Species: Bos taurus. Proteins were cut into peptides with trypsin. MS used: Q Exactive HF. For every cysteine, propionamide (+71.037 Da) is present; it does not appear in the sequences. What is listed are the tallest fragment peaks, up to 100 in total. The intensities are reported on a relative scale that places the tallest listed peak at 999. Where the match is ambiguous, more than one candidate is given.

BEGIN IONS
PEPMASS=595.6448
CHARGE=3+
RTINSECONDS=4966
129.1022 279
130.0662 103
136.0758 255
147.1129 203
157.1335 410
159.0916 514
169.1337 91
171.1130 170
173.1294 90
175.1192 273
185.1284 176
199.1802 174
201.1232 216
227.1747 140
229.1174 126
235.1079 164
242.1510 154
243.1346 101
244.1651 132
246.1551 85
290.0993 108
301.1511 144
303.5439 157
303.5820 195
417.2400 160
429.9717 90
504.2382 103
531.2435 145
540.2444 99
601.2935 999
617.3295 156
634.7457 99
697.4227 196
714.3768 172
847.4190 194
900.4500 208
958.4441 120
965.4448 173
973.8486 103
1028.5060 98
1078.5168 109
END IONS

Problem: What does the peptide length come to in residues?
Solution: Its length is 16 residues.

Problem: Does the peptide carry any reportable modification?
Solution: Nope.

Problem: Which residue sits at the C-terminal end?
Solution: R, that is, arginine.

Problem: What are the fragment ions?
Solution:
175.1192,y1
246.1551,y2
504.2382,y4
601.2935,y5
301.1511,y5 2+
714.3768,y6
900.4500,y7
1028.5060,y8
185.1284,b2
157.1335,a2
244.1651,a3
171.1130,AV internal
173.1294,IS-CO internal
201.1232,IS internal
242.1510,LQ internal
290.0993,SSD internal
159.0916,Imm-W

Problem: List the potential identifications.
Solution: AISSDAVLQWLPEEAR
Reliability: 0.99

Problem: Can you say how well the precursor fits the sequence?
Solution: From the calculated m/z, 595.6441, an error of +1.2 ppm follows.